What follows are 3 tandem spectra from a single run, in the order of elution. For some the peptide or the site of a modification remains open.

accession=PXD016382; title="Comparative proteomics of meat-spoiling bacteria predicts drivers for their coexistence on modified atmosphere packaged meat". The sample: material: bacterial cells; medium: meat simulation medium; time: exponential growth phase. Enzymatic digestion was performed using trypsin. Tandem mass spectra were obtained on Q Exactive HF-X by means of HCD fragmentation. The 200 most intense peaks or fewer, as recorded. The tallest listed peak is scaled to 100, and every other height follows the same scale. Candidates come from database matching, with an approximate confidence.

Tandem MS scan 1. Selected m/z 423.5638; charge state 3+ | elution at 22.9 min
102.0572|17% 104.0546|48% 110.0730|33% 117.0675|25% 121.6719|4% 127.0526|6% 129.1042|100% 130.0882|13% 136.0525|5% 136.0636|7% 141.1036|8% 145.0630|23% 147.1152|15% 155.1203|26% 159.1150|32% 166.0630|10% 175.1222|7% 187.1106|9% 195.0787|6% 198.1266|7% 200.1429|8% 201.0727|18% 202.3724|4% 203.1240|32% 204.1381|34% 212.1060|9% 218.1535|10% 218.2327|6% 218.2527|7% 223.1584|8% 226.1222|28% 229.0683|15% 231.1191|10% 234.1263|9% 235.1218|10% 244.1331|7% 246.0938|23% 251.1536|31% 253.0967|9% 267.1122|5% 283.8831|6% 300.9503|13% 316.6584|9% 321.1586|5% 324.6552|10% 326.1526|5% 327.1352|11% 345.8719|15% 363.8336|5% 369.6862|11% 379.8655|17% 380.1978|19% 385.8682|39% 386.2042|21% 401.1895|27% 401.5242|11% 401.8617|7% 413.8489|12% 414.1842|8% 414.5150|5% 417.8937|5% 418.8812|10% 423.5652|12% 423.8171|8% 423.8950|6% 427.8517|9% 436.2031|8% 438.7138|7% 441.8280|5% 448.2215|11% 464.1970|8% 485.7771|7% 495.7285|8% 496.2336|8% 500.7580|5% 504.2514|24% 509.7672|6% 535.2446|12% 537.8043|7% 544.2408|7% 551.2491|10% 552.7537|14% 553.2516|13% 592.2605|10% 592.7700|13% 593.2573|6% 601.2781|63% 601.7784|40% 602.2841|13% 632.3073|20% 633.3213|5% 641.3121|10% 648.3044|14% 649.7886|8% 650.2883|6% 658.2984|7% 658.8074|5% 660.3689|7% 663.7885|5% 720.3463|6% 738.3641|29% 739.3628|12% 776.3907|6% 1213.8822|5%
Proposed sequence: LHELKP[Oxidation]SEGSR (confidence 0.35)
Ions assigned: 102.0572 (imm E) | 110.0730 (imm H) | 175.1222 (y1) | 223.1584 (a2) | 251.1536 (b2) | 324.6552 (y6^2) | 380.1978 (b3) | 385.8682 (y10^3) | 386.2042 (y10^3 M+1) | 417.8937 (prec-NH3^3) | 423.5652 (prec^3) | 448.2215 (y4) | 500.7580 (y9-H2O^2) | 509.7672 (y9^2) | 648.3044 (y6) | 776.3907 (y7)

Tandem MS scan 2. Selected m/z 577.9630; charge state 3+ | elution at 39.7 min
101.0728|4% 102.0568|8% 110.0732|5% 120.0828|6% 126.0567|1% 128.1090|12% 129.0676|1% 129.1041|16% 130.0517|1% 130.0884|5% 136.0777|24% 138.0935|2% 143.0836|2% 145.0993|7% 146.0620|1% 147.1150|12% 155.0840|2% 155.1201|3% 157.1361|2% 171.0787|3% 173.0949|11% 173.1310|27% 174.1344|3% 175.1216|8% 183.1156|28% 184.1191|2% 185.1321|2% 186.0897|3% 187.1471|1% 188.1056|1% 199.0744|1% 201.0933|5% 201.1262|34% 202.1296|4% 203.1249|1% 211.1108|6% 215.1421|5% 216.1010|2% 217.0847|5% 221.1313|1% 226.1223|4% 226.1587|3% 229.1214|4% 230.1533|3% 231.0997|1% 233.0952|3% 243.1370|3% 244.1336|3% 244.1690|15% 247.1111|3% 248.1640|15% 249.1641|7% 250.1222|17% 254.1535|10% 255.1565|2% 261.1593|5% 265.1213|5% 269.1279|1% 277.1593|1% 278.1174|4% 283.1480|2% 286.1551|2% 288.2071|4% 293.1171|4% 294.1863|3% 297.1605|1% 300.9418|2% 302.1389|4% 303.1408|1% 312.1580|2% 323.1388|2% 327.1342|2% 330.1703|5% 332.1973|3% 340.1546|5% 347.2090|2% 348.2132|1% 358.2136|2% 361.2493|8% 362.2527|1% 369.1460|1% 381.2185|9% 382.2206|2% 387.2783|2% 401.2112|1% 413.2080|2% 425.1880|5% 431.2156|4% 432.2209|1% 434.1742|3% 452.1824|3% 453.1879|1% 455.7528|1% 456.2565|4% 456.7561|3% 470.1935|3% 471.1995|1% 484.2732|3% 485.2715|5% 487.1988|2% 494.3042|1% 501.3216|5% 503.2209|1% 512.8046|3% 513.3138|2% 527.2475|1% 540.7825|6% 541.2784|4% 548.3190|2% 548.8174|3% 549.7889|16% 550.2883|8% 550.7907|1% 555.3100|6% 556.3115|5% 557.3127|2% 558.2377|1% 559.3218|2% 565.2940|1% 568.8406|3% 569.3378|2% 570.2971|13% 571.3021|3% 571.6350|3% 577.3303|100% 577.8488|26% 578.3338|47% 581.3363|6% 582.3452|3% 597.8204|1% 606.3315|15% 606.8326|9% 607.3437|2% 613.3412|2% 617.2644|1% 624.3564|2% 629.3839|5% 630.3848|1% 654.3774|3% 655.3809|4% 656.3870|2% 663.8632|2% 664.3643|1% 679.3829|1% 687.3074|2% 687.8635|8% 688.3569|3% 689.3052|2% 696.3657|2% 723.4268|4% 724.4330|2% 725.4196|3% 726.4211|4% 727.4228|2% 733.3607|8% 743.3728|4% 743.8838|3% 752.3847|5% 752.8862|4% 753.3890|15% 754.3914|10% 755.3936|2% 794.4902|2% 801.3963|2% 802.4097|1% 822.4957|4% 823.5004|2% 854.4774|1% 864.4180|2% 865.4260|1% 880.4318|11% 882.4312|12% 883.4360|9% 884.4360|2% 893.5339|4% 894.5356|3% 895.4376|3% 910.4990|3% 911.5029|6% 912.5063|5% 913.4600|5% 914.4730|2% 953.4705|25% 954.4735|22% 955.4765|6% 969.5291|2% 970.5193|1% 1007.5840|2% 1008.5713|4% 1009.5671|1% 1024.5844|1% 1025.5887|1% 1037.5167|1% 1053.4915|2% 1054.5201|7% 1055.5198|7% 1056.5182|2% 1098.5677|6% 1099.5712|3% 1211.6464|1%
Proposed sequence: EVEYIED[Dehydrated]DKQNVIR (confidence 0.45); else EVEYIEDD[Dehydrated]KQNVIR (confidence 0.45)
Localization is not certain.
Ions assigned for the leading candidate: 101.0728 (imm Q) | 102.0568 (a1) | 136.0777 (imm Y) | 175.1216 (y1) | 201.1262 (a2) | 202.1296 (a2 M+1) | 211.1108 (b2-H2O) | 229.1214 (b2) | 288.2071 (y2) | 330.1703 (a3) | 340.1546 (b3-H2O) | 387.2783 (y3) | 470.1935 (internal ED[Dehydrated]DK) | 471.1995 (internal ED[Dehydrated]DK M+1) | 485.2715 (y8^2) | 501.3216 (y4) | 503.2209 (b4-H2O) | 540.7825 (y9-H2O^2) | 549.7889 (y9^2) | 550.2883 (y9^2 M+1) | 550.7907 (y9^2 M+2) | 597.8204 (y10-NH3^2) | 606.3315 (y10^2) | 606.8326 (y10^2 M+1) | 629.3839 (y5) | 630.3848 (y5 M+1) | 687.8635 (y11^2) | 752.3847 (y12^2) | 752.8862 (y12^2 M+1) | 969.5291 (y8) | 1098.5677 (y9) | 1099.5712 (y9 M+1) | 1211.6464 (y10)

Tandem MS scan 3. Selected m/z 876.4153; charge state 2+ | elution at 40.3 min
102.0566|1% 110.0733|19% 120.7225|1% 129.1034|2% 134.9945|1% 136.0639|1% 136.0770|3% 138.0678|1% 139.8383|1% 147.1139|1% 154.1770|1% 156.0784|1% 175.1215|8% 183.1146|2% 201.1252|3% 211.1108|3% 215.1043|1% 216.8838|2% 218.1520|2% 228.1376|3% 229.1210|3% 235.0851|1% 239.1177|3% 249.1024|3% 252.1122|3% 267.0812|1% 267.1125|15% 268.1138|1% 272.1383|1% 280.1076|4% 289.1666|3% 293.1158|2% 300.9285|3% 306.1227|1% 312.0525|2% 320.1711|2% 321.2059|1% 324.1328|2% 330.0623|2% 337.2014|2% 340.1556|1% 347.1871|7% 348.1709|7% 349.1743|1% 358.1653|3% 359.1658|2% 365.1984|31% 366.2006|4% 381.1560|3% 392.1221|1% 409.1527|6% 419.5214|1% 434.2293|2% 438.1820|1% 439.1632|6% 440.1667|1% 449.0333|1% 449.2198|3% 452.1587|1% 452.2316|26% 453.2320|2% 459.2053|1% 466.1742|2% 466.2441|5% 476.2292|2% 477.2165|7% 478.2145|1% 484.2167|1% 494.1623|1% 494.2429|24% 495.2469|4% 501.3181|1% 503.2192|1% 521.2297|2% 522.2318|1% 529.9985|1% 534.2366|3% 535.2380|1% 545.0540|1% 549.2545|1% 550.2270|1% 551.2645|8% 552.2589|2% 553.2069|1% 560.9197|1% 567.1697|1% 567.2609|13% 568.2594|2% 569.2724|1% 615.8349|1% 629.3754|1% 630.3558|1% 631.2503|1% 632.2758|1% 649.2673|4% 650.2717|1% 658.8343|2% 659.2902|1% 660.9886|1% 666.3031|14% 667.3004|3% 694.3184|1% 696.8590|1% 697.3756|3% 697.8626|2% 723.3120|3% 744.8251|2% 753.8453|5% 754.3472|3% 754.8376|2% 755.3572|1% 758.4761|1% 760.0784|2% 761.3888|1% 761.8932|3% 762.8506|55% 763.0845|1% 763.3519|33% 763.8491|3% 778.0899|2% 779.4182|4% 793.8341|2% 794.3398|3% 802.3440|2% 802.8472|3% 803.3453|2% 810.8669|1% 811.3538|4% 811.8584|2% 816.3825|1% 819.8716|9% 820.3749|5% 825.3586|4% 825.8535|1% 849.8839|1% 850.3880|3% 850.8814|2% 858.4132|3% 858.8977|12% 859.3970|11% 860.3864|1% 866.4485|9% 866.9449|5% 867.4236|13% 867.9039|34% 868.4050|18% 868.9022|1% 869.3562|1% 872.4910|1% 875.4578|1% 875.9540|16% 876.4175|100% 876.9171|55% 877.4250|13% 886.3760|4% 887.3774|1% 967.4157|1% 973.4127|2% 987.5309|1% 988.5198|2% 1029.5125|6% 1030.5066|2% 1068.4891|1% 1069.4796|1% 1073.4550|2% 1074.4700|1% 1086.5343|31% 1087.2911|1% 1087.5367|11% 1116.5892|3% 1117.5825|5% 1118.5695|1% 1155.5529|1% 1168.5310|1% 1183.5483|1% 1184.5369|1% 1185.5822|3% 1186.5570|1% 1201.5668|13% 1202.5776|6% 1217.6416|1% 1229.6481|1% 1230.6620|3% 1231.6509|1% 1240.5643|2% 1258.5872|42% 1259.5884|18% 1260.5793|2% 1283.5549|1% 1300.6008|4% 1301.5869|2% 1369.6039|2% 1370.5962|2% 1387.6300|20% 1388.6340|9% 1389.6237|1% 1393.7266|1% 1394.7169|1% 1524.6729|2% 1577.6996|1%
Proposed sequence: LNHEGN[Deamidated]GYSLVDYNR (confidence 0.99)
Ions assigned: 102.0566 (imm E) | 110.0733 (imm H) | 136.0770 (imm Y) | 175.1215 (y1) | 183.1146 (internal SL-H2O) | 201.1252 (internal SL) | 211.1108 (b2-NH3) | 215.1043 (internal VD) | 228.1376 (b2) | 239.1177 (internal HE-CO) | 249.1024 (internal HE-H2O) | 252.1122 (internal NH) | 267.1125 (internal HE) | 268.1138 (internal HE M+1) | 272.1383 (y2-NH3) | 289.1666 (y2) | 306.1227 (internal HEG-H2O) | 324.1328 (internal HEG) | 337.2014 (a3) | 347.1871 (b3-H2O) | 348.1709 (b3-NH3) | 349.1743 (b3-NH3 M+1) | 365.1984 (b3) | 366.2006 (b3 M+1) | 381.1560 (internal NHE) | 438.1820 (internal NHEG) | 439.1632 (internal HEGN[Deamidated]) | 440.1667 (internal HEGN[Deamidated] M+1) | 452.2316 (y3) | 453.2320 (y3 M+1) | 466.2441 (a4) | 476.2292 (b4-H2O) | 477.2165 (b4-NH3) | 494.2429 (b4) | 495.2469 (b4 M+1) | 534.2366 (b5-NH3) | 535.2380 (b5-NH3 M+1) | 549.2545 (y4-H2O) | 551.2645 (b5) | 567.2609 (y4) | 568.2594 (y4 M+1) | 649.2673 (b6-NH3) | 650.2717 (b6-NH3 M+1) | 694.3184 (y12^2) | 723.3120 (b7) | 753.8453 (y13-H2O^2) | 754.3472 (y13-H2O^2 M+1) | 762.8506 (y13^2) | 763.3519 (y13^2 M+1) | 763.8491 (y13^2 M+2) | 779.4182 (y6) | 810.8669 (y14-H2O^2) | 811.3538 (y14-NH3^2) | 811.8584 (y14-NH3^2 M+1) | 819.8716 (y14^2) | 820.3749 (y14^2 M+1) | 866.4485 (y7) | 867.9039 (prec-NH3^2) | 868.4050 (prec-NH3^2 M+1) | 868.9022 (prec-NH3^2 M+2) | 869.3562 (b8-NH3) | 876.4175 (prec^2) | 876.9171 (prec^2 M+1) | 877.4250 (prec^2 M+2) | 886.3760 (b8) | 887.3774 (b8 M+1) | 973.4127 (b9) | 1029.5125 (y8) | 1030.5066 (y8 M+1) | 1068.4891 (b10-H2O) | 1069.4796 (b10-NH3) | 1086.5343 (y9) | 1087.5367 (y9 M+1) | 1183.5483 (y10-H2O) | 1184.5369 (y10-NH3) | 1201.5668 (y10) | 1202.5776 (y10 M+1) | 1258.5872 (y11) | 1259.5884 (y11 M+1) | 1300.6008 (b12) | 1387.6300 (y12) | 1388.6340 (y12 M+1) | 1577.6996 (b14)